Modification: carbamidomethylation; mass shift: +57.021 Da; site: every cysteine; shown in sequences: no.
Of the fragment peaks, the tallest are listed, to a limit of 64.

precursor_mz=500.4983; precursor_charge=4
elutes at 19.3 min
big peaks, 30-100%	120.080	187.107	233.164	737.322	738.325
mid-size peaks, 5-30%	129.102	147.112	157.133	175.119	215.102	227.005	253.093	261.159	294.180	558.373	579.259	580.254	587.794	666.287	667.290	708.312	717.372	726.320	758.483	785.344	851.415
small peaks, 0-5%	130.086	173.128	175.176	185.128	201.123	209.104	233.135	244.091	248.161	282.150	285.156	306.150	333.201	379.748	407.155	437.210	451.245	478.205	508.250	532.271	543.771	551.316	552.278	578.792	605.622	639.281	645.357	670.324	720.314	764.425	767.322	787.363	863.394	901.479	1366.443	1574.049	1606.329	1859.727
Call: ALDHAMSVASDHNVKEFK
Assignment confidence: 0.99
Formula: C86H135N25O28S
Calculated mass: 1997.9629 Da
Precursor error: +0.6 ppm
Explained intensity: 25%
Cleavages seen: 12 of 17
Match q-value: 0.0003
From protein: PAX3- and PAX7-binding protein 1 (PAXBP1, Q9Y5B6)
Residues: 894-911
Organism: Homo sapiens
Neutral mass: 1997.964 Da
Fragment matches: imm(F) (120.080), y1-H2O (129.102), y1-NH3 (130.086), y1 (147.112), a2 (157.133), b2 (185.128), y2 (294.180), b4 (437.210), y7²⁺ (451.245), b5 (508.250), y9-NH3²⁺ (543.771), y4 (551.316), y9²⁺ (552.278), y10-H2O²⁺ (578.792), y10²⁺ (587.794), y16³⁺ (605.622), b6 (639.281), b13-H2O²⁺ (666.287), b7-H2O (708.312), b7 (726.320), y6 (764.425), y7 (901.479)

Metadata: Sample organism: Homo sapiens. Sample details: treatment: bait: KAT6A-P300 fusion. Protein cleavage by trypsin. Instrument = Orbitrap Exploris 480; fragmentation = HCD.